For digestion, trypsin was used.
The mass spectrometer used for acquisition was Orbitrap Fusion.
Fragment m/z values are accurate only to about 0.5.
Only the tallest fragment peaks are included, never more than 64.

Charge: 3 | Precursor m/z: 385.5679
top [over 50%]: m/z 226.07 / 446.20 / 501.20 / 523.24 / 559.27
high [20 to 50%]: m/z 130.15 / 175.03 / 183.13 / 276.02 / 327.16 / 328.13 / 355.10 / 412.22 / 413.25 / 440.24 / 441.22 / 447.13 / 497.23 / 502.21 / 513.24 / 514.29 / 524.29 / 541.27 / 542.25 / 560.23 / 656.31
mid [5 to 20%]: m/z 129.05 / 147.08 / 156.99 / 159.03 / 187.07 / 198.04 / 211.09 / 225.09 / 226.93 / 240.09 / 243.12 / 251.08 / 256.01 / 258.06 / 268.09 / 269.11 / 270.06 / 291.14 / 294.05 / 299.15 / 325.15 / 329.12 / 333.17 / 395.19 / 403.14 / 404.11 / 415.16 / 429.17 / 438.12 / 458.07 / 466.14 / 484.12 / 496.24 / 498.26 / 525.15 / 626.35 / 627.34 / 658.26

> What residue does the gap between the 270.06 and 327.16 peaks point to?
A difference of 57.10 is observed; it matches glycine (G), residue mass 57.02.

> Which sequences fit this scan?
RLGITLPQEK (confidence 99%)

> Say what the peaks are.
mz,ion
147.08,y(1)
276.02,y(2)
404.11,y(3)
501.20,y(4)
270.06,b(2)
327.16,b(3)
541.27,b(5)
258.06,y(2)-H2O
129.05,a(1) or y(1)-H2O
440.24,b(4) or b(8) 2+

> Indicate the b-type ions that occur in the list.
b2, b3 and b5.